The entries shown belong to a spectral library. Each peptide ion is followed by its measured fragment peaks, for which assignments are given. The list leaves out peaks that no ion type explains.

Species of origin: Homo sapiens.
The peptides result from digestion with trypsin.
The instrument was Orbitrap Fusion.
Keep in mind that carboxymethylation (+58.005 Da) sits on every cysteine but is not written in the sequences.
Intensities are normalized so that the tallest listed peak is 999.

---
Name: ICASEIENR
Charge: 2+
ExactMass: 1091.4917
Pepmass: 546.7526
mz: [175.119,205.066,233.060,247.112,275.107,418.206,531.294,660.337,747.369,818.406,979.422]
y: [111,53,43,573,307,86,206,140,427,999,617]
ann: ["y1","int CA-CO","int CA","a2","b2","y3","y4","y5","y6","y7","y8"]
Confidence: confident

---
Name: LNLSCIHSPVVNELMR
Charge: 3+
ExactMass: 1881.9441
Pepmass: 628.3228
mz: [110.072,175.119,200.140,211.108,228.135,499.201,582.314,582.811,662.335,761.397,771.879,828.426,957.522,1044.555,1181.618]
y: [301,232,270,262,999,195,235,274,579,327,376,485,972,542,212]
ann: ["H immonium","y1","a2","b2-NH3","b2","int SCIH","y10-H2O²⁺","y10-H2O²⁺+i","y5","y6","y13²⁺","y14²⁺","y8","y9","y10"]
Confidence: confident